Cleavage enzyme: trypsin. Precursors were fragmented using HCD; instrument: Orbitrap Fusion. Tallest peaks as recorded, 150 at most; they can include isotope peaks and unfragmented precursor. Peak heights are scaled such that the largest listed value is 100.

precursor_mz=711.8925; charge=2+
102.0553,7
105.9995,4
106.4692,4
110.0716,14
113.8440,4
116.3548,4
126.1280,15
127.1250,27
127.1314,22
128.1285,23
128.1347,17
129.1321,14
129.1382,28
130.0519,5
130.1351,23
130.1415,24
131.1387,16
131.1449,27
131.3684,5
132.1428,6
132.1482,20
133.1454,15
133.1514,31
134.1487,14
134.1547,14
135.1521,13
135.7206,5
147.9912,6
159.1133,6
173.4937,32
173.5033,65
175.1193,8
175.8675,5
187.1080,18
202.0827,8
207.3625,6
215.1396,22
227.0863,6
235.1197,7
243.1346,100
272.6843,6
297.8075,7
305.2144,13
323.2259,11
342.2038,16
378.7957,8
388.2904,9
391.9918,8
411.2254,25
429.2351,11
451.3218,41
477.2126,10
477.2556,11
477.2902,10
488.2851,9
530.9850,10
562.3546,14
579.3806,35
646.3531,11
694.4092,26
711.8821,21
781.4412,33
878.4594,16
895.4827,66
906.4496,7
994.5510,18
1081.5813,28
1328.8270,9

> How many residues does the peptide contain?
10 residues long.

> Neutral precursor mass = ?
From (m/z − 1.00728) × 2 we get 1421.770 Da.

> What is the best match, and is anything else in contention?
- LEVSVNSDQK(+304.21)	near certain

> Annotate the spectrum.
m/z 102.0553: Imm-E
m/z 126.1280: reporter ion
m/z 127.1250: reporter ion
m/z 127.1314: reporter ion
m/z 128.1285: reporter ion
m/z 128.1347: reporter ion
m/z 129.1321: reporter ion
m/z 129.1382: reporter ion
m/z 130.1351: reporter ion
m/z 130.1415: reporter ion
m/z 131.1387: reporter ion
m/z 131.1449: reporter ion
m/z 132.1428: reporter ion
m/z 132.1482: reporter ion
m/z 133.1454: reporter ion
m/z 133.1514: reporter ion
m/z 134.1487: reporter ion
m/z 134.1547: reporter ion
m/z 135.1521: reporter ion
m/z 159.1133: internal VS-CO
m/z 187.1080: internal VS
m/z 202.0827: internal NS
m/z 215.1396: a2
m/z 243.1346: b2
m/z 305.2144: tag ion
m/z 342.2038: b3
m/z 411.2254: b4-H2O
m/z 429.2351: b4
m/z 451.3218: y1
m/z 562.3546: y2-NH3
m/z 579.3806: y2
m/z 694.4092: y3
m/z 781.4412: y4
m/z 878.4594: y5-NH3
m/z 895.4827: y5
m/z 994.5510: y6
m/z 1081.5813: y7

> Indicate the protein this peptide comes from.
Integrin alpha-V (Itgav, P43406), residues 636 to 645.

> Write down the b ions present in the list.
b2, b3 and b4.

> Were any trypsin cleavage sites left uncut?
It has none.

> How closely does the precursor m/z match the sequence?
Expected m/z 711.8916; deviation +1.3 ppm.